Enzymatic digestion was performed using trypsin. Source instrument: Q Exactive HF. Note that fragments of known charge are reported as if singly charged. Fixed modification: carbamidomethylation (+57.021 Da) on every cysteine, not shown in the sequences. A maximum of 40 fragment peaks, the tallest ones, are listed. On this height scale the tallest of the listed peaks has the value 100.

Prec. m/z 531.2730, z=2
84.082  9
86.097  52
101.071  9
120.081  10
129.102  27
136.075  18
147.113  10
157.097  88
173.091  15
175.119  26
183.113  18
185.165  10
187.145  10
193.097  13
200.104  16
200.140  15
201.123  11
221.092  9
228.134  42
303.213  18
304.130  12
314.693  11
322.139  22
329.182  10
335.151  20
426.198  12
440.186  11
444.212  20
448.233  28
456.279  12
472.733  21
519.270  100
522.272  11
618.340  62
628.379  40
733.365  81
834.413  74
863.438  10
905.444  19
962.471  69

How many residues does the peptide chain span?
It has 10 residues.

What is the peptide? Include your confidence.
VGATDVAICR - almost certain, 99%

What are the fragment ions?
86.097 imm L/I | 129.102 a2 | 157.097 b2 | 173.091 int. AT | 175.119 y1 | 200.140 a3 | 228.134 b3 | 329.182 b4 | 335.151 y2 | 426.198 b5-18 | 444.212 b5 | 448.233 y3 | 472.733 y9-18^2 | 519.270 y4 | 522.272 parent-18^2 | 618.340 y5 | 733.365 y6 | 834.413 y7 | 905.444 y8 | 962.471 y9

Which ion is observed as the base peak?
m/z 519.270 is identified as y4, representing the last 4 residues (AICR), charge 1+.

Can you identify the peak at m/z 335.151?
m/z 335.151 is identified as y2, representing the last 2 residues (CR), charge 1+.